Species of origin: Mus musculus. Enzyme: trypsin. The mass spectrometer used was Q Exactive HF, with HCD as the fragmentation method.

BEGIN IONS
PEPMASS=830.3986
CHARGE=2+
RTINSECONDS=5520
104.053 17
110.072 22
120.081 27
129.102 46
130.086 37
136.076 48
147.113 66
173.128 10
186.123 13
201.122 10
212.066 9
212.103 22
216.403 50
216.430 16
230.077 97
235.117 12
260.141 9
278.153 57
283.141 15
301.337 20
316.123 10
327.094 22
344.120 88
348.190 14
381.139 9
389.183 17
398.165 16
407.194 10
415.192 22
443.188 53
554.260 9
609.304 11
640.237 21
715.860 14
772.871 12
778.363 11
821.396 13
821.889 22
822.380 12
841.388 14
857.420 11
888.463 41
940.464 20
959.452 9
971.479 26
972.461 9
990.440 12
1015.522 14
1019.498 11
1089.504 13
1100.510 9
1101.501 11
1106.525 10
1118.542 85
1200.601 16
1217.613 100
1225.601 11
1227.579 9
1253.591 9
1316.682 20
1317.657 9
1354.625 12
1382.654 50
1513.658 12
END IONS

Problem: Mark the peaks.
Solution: 147.11 -> y1 +K, 278.15 -> y2 +M, 407.19 -> y3 +E, 554.26 -> y4 +F, 857.42 -> y6 +RF, 971.48 -> y7 +N, 1118.54 -> y8 +F, 1217.61 -> y9 +V, 609.30 -> y9++, 1316.68 -> y10 +V, 715.86 -> y11++ +N, 230.08 -> b2 +DN, 344.12 -> b3 +N, 443.19 -> b4 +V, 959.45 -> b8, 1106.53 -> b9 +F, 1253.59 -> b10 +F, 1382.65 -> b11 +E, 129.10 -> y1-H2O, 130.09 -> y1-NH3, 260.14 -> y2-H2O, 389.18 -> y3-H2O, 1101.50 -> y8-NH3, 1200.60 -> y9-NH3, 212.07 -> b2-H2O, 327.09 -> b3-NH3, 1089.50 -> b9-NH3, 316.12 -> a3, 415.19 -> a4, 1225.60 -> a10, 821.40 -> precursor-H2O++, 821.89 -> precursor-NH3++, 104.05 -> immonium M, 120.08 -> immonium F

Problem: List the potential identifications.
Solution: DNNVVFNRFFEMK, probability 99%

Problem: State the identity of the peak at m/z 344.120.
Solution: m/z 344.120 is b3: the first 3 residues (DNN), charge 1+.

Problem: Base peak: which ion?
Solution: m/z 1217.613 = y9; the last 9 residues (VFNRFFEMK), charge 1+.

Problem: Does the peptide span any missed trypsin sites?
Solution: Cleavage did not occur after R8; the total is 1.

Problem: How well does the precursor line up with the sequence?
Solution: Compared with the calculated m/z (830.4010), the error amounts to -2.9 ppm.